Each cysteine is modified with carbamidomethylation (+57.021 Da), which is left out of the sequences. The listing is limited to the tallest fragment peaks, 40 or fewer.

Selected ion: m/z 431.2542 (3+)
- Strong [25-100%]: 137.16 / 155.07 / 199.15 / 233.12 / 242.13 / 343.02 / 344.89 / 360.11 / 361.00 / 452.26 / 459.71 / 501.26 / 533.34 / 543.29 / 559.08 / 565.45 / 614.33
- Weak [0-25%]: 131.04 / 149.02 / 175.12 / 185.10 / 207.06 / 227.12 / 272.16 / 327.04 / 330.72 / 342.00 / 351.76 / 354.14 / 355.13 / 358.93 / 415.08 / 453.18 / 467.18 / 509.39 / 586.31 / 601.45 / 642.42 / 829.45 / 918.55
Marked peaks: 155.07 (y1), 242.13 (y2), 452.26 (y4), 565.45 (y5), 351.76 (y6²⁺), 918.55 (y8), 459.71 (y8²⁺), 533.34 (y9²⁺), 227.12 (b2), 137.16 (y1-H2O), 199.15 (a2), 453.18 (y4+i)
ID: IIFSEHLPLSK[Label:13C(6)15N(2)], 99%
Mods: a heavy SILAC label on K11 | Chemical formula: C55[13C]6H98N12[15N]2O16 | Explained intensity: 38% | Backbone bonds with an ion: 7 of 10 | Protein: Exosome complex exonuclease RRP44 (DIS3, Q9Y2L1) | Residues: 226-236 | Taxon: Homo sapiens

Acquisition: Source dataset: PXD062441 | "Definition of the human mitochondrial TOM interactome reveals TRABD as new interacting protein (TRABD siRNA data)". The sample is from Homo sapiens. Conditions of this sample: strain: HEK293 Flp-In T-REx; material: whole cell lysate; medium: SILAC DMEM high glucose with 10% dialyzed FBS; time: 72 h after siRNA transfection; silac mix: TRABD siRNA versus non-targeting siRNA. The proteins were cleaved with trypsin. Acquisition: HCD on Orbitrap Ascend. MS2 resolution: low (0.5 m/z tolerance).